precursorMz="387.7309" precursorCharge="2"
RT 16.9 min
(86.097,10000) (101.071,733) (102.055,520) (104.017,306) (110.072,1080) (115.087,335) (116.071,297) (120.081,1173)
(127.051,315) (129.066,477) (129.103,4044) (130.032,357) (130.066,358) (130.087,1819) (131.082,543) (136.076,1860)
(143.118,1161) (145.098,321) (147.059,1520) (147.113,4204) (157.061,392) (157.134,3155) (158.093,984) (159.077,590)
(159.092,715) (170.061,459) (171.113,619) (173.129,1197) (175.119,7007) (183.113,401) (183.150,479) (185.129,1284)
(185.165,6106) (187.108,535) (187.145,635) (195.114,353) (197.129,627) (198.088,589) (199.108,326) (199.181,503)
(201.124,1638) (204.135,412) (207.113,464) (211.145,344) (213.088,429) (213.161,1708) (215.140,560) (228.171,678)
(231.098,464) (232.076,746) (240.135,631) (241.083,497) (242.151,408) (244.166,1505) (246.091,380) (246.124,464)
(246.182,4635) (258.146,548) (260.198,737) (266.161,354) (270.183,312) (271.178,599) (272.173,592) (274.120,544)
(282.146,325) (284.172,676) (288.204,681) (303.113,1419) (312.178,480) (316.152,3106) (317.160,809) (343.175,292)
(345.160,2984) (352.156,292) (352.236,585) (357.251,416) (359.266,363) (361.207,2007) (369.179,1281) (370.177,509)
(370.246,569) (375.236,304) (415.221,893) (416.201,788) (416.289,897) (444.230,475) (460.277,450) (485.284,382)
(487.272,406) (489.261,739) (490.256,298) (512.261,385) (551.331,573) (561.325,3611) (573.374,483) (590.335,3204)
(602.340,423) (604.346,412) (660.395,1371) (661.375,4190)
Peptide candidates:
- LAC[+71.0371]GLVK (75%)
What each peak is: 147.11 (y1); 246.18 (y2); 359.27 (y3); 416.29 (y4); 590.34 (y5); 661.38 (y6); 185.13 (b2); 416.20 (b4); 129.10 (y1-H2O); 130.09 (y1-NH3); 228.17 (y2-H2O); 157.13 (a2); 270.18 (internal GLV); 303.11 (internal AC[+71.0371]G); 345.16 (internal C[+71.0371]GL); 444.23 (internal C[+71.0371]GLV); 86.10 (imm L/I)

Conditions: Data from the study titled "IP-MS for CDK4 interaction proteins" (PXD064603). Species of origin: Homo sapiens. Sample details: strain: HEK-293T; material: cells; genotype: Flag empty vector; treatment: anti-Flag immunoprecipitation; time: 48 h after transfection; extract: Flag M2-agarose pull-down, SDS-PAGE. Proteolysis: trypsin. Fragmentation by HCD; spectra measured on Orbitrap Fusion Lumos.